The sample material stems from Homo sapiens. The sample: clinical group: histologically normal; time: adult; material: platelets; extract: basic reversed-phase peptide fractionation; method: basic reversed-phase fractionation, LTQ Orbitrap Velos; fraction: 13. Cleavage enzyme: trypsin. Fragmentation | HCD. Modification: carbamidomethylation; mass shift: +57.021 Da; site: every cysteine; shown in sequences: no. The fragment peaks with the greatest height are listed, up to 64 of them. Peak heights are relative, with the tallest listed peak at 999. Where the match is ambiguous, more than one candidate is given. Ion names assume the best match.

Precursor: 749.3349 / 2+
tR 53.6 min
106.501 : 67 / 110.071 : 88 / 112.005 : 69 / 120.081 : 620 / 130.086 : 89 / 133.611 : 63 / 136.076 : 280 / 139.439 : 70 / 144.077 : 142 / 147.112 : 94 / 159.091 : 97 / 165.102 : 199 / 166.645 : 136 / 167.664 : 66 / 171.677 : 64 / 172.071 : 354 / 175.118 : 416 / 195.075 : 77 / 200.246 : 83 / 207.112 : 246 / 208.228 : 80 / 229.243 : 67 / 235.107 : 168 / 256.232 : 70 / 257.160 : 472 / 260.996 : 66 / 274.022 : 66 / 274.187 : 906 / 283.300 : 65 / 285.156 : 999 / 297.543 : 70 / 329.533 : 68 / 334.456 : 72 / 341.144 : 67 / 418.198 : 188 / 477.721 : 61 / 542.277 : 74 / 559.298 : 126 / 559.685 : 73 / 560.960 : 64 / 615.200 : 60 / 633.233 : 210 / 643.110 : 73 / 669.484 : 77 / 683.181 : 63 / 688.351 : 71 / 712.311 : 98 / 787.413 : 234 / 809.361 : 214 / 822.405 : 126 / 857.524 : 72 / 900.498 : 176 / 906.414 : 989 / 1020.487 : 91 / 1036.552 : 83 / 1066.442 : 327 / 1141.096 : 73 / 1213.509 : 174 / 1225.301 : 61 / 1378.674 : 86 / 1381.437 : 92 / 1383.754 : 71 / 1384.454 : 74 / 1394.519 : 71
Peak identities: y1 +R (175.118), y2 +V (274.187), y5 +CYD (712.311), y6 +P (809.361), y7 +P (906.414), y8 +C (1066.442), y9 +F (1213.509), b2 +[+43.0058]-GA (172.071), b3 +I (285.156), a2 (144.077), a3 (257.160), int PPCYD (633.233), imm. F (120.081), imm. Y (136.076)
Proposed peptide: [+43.0058]-GAIFCPPCYDVR
ID confidence: secure
Modifications: carbamylation on the N-terminus
Molecular formula: C65H96N18O19S2
Mass error: +0.8 ppm
Share of listed intensity explained: 57%
Bonds covered: 8 of 11
From protein: PDZ and LIM domain protein 7 (PDLIM7, Q9NR12)
Position in protein: 325-336
Protein's organism: Homo sapiens
Neutral mass: 1496.655 Da